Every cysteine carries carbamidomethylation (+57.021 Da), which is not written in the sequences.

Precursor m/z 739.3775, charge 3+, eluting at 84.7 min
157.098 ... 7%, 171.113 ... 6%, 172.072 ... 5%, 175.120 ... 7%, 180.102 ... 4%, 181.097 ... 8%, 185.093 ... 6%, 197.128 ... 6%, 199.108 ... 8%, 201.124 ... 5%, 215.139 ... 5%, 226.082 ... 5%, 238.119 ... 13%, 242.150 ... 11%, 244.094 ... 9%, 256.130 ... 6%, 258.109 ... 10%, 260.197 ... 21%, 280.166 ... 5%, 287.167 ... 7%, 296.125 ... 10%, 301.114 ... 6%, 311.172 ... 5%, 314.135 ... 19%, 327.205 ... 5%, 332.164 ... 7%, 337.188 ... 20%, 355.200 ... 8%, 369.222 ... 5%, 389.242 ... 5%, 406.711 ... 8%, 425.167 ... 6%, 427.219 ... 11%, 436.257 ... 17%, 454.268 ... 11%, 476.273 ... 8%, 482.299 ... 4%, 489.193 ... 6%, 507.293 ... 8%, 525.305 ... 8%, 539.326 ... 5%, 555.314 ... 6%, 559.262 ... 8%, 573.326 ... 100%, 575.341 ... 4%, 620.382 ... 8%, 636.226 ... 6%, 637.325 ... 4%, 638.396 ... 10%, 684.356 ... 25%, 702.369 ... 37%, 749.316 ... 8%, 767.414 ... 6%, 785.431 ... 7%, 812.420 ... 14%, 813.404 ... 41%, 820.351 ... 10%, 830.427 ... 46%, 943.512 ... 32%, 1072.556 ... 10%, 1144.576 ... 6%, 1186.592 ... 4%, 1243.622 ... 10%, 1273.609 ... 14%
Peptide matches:
1. VGPTVALM[Oxidation]STGNELQEPSELK | 0.99
Mods: oxidation on M8; Monoisotopic mass: 2215.1042 Da; Precursor error: +2.9 ppm; Bonds covered: 16 of 20; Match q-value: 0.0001; Protein match: Gephyrin (BmGphn, A0A2Z6BY24); Location: 372-392; Organism: Bombyx mori; Neutral mass: 2215.111 Da
Annotation:
- b2, 157.098
- int(VA), 171.113
- int(GN), 172.072
- int(PT-18), 181.097
- int(PS), 185.093
- int(PT), 199.108
- int(TV), 201.124
- int(NE-18), 226.082
- int(GPT-18), 238.119
- int(LQ), 242.150
- int(NE), 244.094
- int(GPT), 256.130
- int(QE), 258.109
- y2, 260.197
- y5^2, 287.167
- int(EPS-18), 296.125
- int(GNE), 301.114
- int(EPS), 314.135
- a4, 327.205
- int(ALM[Oxidation]), 332.164
- b4-18, 337.188
- b4, 355.200
- y3, 389.242
- y7-18^2, 406.711
- int(PSEL), 427.219
- b5-18, 436.257
- b5, 454.268
- y4, 476.273
- int(PTVAL), 482.299
- b6-18, 507.293
- b6, 525.305
- y5-18, 555.314
- y5, 573.326
- b7-18, 620.382
- b7, 638.396
- y6-18, 684.356
- y6, 702.369
- b8-18, 767.414
- b8, 785.431
- y7-18, 812.420
- y7-17, 813.404
- y7, 830.427
- y8, 943.512
- y9, 1072.556
- b12, 1144.576
- y10, 1186.592
- y11, 1243.622
- b13, 1273.609

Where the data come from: Source organism: Bombyx mori. Conditions of this sample: material: whole animal; time: egg, freshly laid (white); stage: egg. The protease here was trypsin. Instrument: Orbitrap Exploris 480; fragmentation: HCD.